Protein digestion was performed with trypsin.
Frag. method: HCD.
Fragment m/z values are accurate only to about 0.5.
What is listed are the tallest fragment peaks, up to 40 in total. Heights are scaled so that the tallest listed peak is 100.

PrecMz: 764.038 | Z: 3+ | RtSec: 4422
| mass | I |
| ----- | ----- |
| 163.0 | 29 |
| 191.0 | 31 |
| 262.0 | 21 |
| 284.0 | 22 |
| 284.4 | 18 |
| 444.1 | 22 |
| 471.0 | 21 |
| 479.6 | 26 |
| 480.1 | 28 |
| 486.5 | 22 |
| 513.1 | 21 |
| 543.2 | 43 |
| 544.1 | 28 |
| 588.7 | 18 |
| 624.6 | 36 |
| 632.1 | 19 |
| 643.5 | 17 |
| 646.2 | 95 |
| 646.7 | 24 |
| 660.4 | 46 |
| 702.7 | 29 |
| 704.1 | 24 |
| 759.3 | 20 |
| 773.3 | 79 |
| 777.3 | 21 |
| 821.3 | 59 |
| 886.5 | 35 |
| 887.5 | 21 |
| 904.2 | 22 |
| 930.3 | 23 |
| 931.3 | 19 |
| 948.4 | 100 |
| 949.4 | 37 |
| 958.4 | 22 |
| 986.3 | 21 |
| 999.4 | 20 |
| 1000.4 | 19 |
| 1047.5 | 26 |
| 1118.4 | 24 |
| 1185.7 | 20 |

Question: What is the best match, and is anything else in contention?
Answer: (+43.01)-FETDREHFADLLLSNHFR
Confidence: strong

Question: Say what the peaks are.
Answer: 646.2 -> b10++, 773.3 -> y6, 821.3 -> b6, 660.4 -> y5, 886.5 -> y7, 191.0 -> b1, 702.7 -> b11++, 163.0 -> a1, 479.6 -> b7++, 958.4 -> b7, 986.3 -> y16++, 887.5 -> y7 isotope, 1185.7 -> y10, 759.3 -> b12++, 999.4 -> y8, 588.7 -> b9++